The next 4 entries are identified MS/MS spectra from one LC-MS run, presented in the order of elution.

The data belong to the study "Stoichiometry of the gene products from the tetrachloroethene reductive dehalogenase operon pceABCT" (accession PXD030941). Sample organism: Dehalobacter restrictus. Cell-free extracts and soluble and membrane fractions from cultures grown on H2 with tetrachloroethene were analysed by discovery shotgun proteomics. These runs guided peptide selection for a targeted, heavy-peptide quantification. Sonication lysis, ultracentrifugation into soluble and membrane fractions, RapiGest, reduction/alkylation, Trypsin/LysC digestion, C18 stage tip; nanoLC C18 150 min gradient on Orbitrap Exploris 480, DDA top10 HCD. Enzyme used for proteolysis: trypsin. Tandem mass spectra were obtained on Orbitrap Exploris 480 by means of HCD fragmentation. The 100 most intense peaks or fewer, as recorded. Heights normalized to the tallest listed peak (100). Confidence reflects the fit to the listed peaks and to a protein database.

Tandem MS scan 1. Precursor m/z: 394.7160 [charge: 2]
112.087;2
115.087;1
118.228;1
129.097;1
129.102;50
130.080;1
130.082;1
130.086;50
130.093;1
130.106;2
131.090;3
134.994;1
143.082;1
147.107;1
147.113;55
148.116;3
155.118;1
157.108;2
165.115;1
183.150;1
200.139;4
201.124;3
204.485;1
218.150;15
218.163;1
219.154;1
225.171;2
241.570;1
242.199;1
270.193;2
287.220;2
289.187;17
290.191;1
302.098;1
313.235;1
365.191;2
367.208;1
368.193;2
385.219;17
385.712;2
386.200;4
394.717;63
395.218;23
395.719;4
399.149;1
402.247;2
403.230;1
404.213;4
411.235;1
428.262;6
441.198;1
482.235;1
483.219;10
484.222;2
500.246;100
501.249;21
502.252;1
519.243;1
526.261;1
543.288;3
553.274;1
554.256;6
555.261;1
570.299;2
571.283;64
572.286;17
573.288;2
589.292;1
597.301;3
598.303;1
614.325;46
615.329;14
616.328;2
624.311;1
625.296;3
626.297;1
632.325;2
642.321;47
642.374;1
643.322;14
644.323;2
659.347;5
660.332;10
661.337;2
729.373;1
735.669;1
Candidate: RIDDAAK
P(correct): 0.99
Labelled peaks: 147.113 (y1); 218.150 (y2); 289.187 (y3); 404.213 (y4); 519.243 (y5); 632.325 (y6); 270.193 (b2); 385.219 (b3); 500.246 (b4); 571.283 (b5); 642.321 (b6); 129.102 (y1-H2O); 130.086 (y1-NH3); 200.139 (y2-H2O); 201.124 (y2-NH3); 367.208 (b3-H2O); 368.193 (b3-NH3); 482.235 (b4-H2O); 483.219 (b4-NH3); 553.274 (b5-H2O); 554.256 (b5-NH3); 624.311 (b6-H2O); 625.296 (b6-NH3); 242.199 (a2); 543.288 (a5); 614.325 (a6); 385.712 (p-H2O 2+); 386.200 (p-NH3 2+); 394.717 (p 2+); 115.087 (AA-CO internal); 143.082 (AA internal); 302.098 (DDA internal); 112.087 (immonium R-NH3); 131.090 (y1-NH3 13C); 148.116 (y1 13C); 219.154 (y2 13C); 290.191 (y3 13C); 395.218 (p 2+ 13C); 395.719 (p 2+ 13C2); 484.222 (b4-NH3 13C); 501.249 (b4 13C); 502.252 (b4 13C2); 555.261 (b5-NH3 13C); 572.286 (b5 13C); 573.288 (b5 13C2); 615.329 (a6 13C); 616.328 (a6 13C2); 626.297 (b6-NH3 13C); 643.322 (b6 13C); 644.323 (b6 13C2)

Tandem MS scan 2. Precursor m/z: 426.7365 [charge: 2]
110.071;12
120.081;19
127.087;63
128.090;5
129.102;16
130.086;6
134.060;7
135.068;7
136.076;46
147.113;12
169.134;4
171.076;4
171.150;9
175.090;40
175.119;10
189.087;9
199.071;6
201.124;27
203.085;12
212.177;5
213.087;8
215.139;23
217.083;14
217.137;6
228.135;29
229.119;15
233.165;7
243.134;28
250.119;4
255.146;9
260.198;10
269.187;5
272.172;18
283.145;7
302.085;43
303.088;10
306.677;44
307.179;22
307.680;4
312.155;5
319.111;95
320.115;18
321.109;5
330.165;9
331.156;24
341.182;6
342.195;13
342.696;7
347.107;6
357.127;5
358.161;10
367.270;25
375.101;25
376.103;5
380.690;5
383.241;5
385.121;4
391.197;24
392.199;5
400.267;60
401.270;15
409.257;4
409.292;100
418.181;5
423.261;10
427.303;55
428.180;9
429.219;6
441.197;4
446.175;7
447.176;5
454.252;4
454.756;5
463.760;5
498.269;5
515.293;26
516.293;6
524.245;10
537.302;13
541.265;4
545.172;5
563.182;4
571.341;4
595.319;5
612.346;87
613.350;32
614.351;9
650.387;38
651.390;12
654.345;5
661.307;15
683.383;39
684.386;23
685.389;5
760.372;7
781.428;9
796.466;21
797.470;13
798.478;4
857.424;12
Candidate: AMLNYLK
P(correct): 0.90
Labelled peaks: 147.113 (y1); 260.198 (y2); 423.261 (y3); 537.302 (y4); 650.387 (y5); 781.428 (y6); 203.085 (b2); 129.102 (y1-H2O); 130.086 (y1-NH3); 175.090 (a2); 136.076 (immonium Y); 651.390 (y5 13C)
Probably mixed in: YFLPVHGEYR/3 at m/z 427.55, with 175.119 (y1); 524.245 (y4); 661.307 (y5); 760.372 (y6); 857.424 (y7)

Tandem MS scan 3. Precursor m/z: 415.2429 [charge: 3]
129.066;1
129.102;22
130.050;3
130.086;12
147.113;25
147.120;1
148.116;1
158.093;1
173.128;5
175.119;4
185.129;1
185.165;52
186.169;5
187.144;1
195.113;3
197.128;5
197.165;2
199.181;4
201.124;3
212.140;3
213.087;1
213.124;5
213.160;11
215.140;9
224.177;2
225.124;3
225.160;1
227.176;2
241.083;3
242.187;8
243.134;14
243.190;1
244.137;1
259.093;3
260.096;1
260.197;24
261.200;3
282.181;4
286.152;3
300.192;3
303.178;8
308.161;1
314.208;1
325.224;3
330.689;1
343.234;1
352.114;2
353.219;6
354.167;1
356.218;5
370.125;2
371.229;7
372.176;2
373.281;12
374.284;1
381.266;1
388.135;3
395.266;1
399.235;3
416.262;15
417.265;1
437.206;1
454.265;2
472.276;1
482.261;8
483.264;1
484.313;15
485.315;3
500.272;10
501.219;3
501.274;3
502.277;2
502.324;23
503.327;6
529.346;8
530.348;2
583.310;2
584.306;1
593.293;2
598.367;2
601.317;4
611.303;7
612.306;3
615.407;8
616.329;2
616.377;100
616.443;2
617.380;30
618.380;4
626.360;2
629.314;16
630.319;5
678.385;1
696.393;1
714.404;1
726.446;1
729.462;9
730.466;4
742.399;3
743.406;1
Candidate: KLEEELEILK
P(correct): 0.99
Labelled peaks: 147.113 (y1); 260.197 (y2); 373.281 (y3); 187.144 (y3 2+); 502.324 (y4); 615.407 (y5); 242.187 (b2); 371.229 (b3); 500.272 (b4); 629.314 (b5); 742.399 (b6); 129.102 (y1-H2O); 130.086 (y1-NH3); 484.313 (y4-H2O); 726.446 (y6-H2O); 224.177 (b2-H2O); 225.160 (b2-NH3); 353.219 (b3-H2O); 482.261 (b4-H2O); 611.303 (b5-H2O); 343.234 (a3); 472.276 (a4); 601.317 (a5); 714.404 (a6); 354.167 (LEE-H2O internal); 356.218 (LEI internal); 370.125 (EEE-H2O internal); 372.176 (LEE internal); 388.135 (EEE internal); 501.219 (LEEE internal); 148.116 (y1 13C); 243.190 (b2 13C); 261.200 (y2 13C); 374.284 (y3 13C); 483.264 (b4-H2O 13C); 485.315 (y4-H2O 13C); 501.274 (b4 13C); 502.277 (b4 13C2); 503.327 (y4 13C); 612.306 (b5-H2O 13C); 630.319 (b5 13C); 743.406 (b6 13C)

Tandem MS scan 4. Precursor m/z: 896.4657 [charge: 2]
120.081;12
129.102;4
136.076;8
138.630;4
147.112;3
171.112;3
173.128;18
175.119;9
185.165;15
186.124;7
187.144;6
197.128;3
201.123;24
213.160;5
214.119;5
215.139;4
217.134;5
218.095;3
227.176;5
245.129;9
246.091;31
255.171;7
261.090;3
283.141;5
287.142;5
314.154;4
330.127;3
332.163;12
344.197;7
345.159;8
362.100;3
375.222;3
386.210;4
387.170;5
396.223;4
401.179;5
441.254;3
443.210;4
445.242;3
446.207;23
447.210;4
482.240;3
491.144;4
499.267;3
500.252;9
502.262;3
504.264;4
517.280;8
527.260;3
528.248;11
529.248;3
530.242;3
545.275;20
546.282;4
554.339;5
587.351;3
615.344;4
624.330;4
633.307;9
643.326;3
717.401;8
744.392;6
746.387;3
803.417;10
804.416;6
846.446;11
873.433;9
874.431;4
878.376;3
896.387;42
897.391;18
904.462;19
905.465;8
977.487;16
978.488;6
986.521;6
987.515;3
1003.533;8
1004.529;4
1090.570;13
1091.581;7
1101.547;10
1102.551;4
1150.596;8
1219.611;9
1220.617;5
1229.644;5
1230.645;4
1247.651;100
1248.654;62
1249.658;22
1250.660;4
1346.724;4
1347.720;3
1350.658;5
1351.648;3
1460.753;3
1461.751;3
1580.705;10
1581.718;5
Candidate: SLMNVPFVTGLEELDK
P(correct): 0.99
Labelled peaks: 147.112 (y1); 375.222 (y3); 504.264 (y4); 633.307 (y5); 746.387 (y6); 803.417 (y7); 904.462 (y8); 1003.533 (y9); 502.262 (y9 2+); 1150.596 (y10); 1247.651 (y11); 624.330 (y11 2+); 1346.724 (y12); 1460.753 (y13); 201.123 (b2); 332.163 (b3); 446.207 (b4); 545.275 (b5); 129.102 (y1-H2O); 1229.644 (y11-H2O); 314.154 (b3-H2O); 527.260 (b5-H2O); 528.248 (b5-NH3); 173.128 (a2); 517.280 (a5); 171.112 (GL internal); 186.124 (NV-CO internal); 197.128 (VP internal); 214.119 (NV internal); 217.134 (PF-CO internal); 218.095 (MN-CO internal); 245.129 (PF internal); 246.091 (MN internal); 344.197 (VPF internal); 345.159 (MNV internal); 445.242 (PFVT internal); 120.081 (immonium F); 447.210 (b4 13C); 529.248 (b5-NH3 13C); 546.282 (b5 13C); 804.416 (y7 13C); 905.465 (y8 13C); 1004.529 (y9 13C); 1230.645 (y11-H2O 13C); 1248.654 (y11 13C); 1249.658 (y11 13C2); 1250.660 (y11 13C3); 1347.720 (y12 13C); 1461.751 (y13 13C)